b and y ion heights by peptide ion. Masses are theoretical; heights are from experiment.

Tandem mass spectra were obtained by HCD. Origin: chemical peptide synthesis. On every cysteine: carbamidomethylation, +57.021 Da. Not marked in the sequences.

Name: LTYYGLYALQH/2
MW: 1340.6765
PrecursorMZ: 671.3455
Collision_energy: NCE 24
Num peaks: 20
156.077 10 y1
215.139 34 b2
284.135 7 y2
378.202 16 b3
397.219 13 y3
468.257 23 y4
482.748 5 y8 2+
541.266 7 b4
564.280 32 y9 2+
598.287 7 b5
614.803 7 y10 2+
631.320 45 y5
711.371 6 b6
744.404 15 y6
801.425 100 y7
874.435 2 b7
945.472 2 b8
964.489 64 y8
1127.552 52 y9
1228.600 10 y10

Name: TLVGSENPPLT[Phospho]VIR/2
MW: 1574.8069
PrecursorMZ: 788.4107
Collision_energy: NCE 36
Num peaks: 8
175.119 32 y1
215.139 100 b2
288.203 19 y2
314.207 8 b3
387.271 18 y3
438.241 16 y7 2+
875.475 49 y7
1262.614 8 y11

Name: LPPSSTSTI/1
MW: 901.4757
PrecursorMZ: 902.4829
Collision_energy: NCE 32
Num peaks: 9
211.144 20 b2
308.197 4 b3
395.229 5 b4
482.261 3 b5
583.309 4 b6
670.341 4 b7
692.346 19 y7
771.388 12 b8
789.399 100 y8

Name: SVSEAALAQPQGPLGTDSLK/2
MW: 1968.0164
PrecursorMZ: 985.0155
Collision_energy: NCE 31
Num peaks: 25
147.113 3 y1
187.108 6 b2
260.197 2 y2
274.140 3 b3
347.229 4 y3
403.182 3 b4
462.256 4 y4
474.219 6 b5
545.257 11 b6
556.801 2 y11 2+
563.304 3 y5
620.325 13 y6
658.341 6 b7
729.378 5 b8
733.409 2 y7
830.462 13 y8
857.436 1 b9
887.483 25 y9
1015.542 2 y10
1112.595 100 y11
1240.653 6 y12
1311.690 23 y13
1424.774 10 y14
1495.812 5 y15
1566.849 1 y16

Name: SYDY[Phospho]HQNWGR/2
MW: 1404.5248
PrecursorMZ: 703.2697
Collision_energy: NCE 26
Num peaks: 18
175.119 25 y1
232.140 23 y2
251.103 7 b2
366.130 9 b3
399.194 6 y6 2+
418.220 20 y3
520.709 83 y7 2+
532.263 29 y4
578.222 100 y8 2+
609.159 8 b4
659.754 30 y9 2+
660.321 48 y5
746.218 23 b5
797.380 46 y6
874.277 23 b6
988.320 10 b7
1155.437 31 y8
1174.399 19 b8

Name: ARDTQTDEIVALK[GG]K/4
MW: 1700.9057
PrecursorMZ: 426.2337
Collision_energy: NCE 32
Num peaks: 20
147.113 20 y1
228.146 6 b2
286.643 3 b5 2+
287.190 3 y4 2+
336.724 2 y5 2+
337.167 3 b6 2+
343.172 18 b3
389.251 62 y2
444.220 33 b4
459.202 7 b8 2+
502.335 41 y3
572.279 43 b5
573.372 100 y4
672.440 54 y5
673.326 6 b6
785.524 12 y6
788.353 11 b7
914.567 4 y7
917.396 19 b8
1030.480 4 b9

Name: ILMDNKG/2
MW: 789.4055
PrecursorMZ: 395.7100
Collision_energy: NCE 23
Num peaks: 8
204.134 3 y2
227.175 29 b2
318.177 12 y3
339.168 2 y6 2+
433.204 11 y4
473.243 2 b4
564.245 100 y5
677.329 45 y6

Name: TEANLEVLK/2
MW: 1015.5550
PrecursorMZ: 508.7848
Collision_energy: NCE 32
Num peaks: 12
147.113 16 y1
231.098 70 b2
260.197 14 y2
302.135 7 b3
359.265 15 y3
416.178 2 b4
488.308 14 y4
529.262 1 b5
601.392 12 y5
715.435 22 y6
786.472 100 y7
915.515 10 y8

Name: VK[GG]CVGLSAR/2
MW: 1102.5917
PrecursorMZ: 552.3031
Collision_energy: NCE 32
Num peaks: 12
175.119 4 y1
246.156 2 y2
333.188 8 y3
342.214 6 b2
446.272 3 y4
502.244 9 b3
502.769 24 y8 2+
503.294 33 y5
601.313 2 b4
602.362 23 y6
762.393 100 y7
1004.531 6 y8

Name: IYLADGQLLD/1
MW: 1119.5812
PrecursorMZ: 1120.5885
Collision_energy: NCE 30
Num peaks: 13
247.129 6 y2
277.155 100 b2
360.213 4 y3
390.239 60 b3
461.276 17 b4
488.271 3 y4
576.303 21 b5
633.324 8 b6
731.357 3 y7
761.383 55 b7
844.441 2 y8
874.467 30 b8
987.551 2 b9

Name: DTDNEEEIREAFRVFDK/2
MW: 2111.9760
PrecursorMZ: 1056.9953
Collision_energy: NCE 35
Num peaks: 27
147.113 8 y1
217.082 6 b2
262.140 8 y2
332.109 4 b3
409.208 7 y3
446.152 4 b4
508.277 6 y4
575.194 7 b5
640.859 18 y10 2+
664.378 2 y5
704.237 2 b6
705.380 12 y11 2+
769.902 13 y12 2+
803.361 11 b13 2+
811.446 4 y6
833.280 2 b7
834.423 2 y13 2+
852.895 4 b14 2+
882.483 7 y7
891.444 48 y14 2+
926.429 21 b15 2+
948.958 6 y15 2+
983.943 100 b16 2+
999.482 38 y16 2+
1011.526 5 y8
1102.465 4 b9
1231.507 4 b10

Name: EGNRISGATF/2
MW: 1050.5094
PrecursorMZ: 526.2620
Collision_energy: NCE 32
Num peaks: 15
166.086 100 y1
187.071 2 b2
267.134 52 y2
357.680 1 b7 2+
393.199 2 b8 2+
443.723 5 b9 2+
457.215 14 b4
570.299 8 b5
595.309 1 y6
657.331 12 b6
714.353 26 b7
785.390 83 b8
865.453 3 y8
886.438 43 b9
922.474 3 y9

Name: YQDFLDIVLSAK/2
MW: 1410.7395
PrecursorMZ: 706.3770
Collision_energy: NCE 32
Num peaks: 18
147.113 10 y1
218.150 12 y2
292.129 87 b2
305.182 45 y3
407.156 55 b3
418.266 49 y4
517.334 32 y5
554.225 4 b4
624.845 2 y11 2+
630.419 24 y6
667.309 2 b5
745.445 47 y7
782.336 2 b6
858.529 37 y8
895.420 1 b7
1005.598 29 y9
1120.625 100 y10
1248.683 4 y11